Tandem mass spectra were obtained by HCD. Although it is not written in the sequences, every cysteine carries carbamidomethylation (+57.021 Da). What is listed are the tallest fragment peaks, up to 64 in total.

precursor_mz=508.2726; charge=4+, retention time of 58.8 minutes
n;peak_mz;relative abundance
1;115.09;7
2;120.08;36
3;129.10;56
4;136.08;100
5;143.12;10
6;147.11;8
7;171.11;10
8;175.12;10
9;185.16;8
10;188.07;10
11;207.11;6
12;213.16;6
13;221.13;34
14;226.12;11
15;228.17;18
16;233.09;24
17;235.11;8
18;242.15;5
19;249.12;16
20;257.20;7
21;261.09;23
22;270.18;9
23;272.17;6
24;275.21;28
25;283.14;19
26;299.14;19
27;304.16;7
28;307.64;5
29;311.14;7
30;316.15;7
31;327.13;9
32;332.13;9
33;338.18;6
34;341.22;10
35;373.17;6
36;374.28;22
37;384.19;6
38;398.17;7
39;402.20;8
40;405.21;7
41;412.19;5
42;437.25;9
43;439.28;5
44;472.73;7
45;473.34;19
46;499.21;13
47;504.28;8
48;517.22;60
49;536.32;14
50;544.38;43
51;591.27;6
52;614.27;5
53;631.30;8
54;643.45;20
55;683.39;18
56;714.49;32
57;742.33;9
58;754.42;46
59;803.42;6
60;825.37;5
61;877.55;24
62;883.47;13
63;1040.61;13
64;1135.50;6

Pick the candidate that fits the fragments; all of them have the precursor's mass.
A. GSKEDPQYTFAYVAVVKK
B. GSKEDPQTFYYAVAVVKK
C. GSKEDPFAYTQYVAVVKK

Option B, GSKEDPQTFYYAVAVVKK. In terms of matched b and y ions, the counts are 13 for A, 15 for B and 10 for C.

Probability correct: 99%
Annotation:
136.08,imm. Y
517.22,b5
129.10,y1-H2O
544.38,y5
120.08,imm. F
221.13,internal TF-CO
714.49,y7
275.21,y2
877.55,y8
374.28,y3
643.45,y6
299.14,internal YY-CO
473.34,y4
283.14,internal FY-CO
228.17,internal VK
249.12,internal TF
499.21,b5-H2O
1040.61,y9
226.12,internal PQ
341.22,internal AVAV
143.12,internal AV-CO
171.11,internal AV
270.18,internal VAV
327.13,internal YY
742.33,b7
147.11,y1
235.11,internal YA
402.20,b4
311.14,internal FY
398.17,internal YYA
257.20,y2-H2O
405.21,internal YAVA
373.17,internal KED
207.11,internal YA-CO
1135.50,b10-H2O
384.19,b4-H2O
439.28,y8^2
307.64,b6^2
825.37,b8-H2O
412.19,internal TFY
242.15,internal AVA
614.27,b6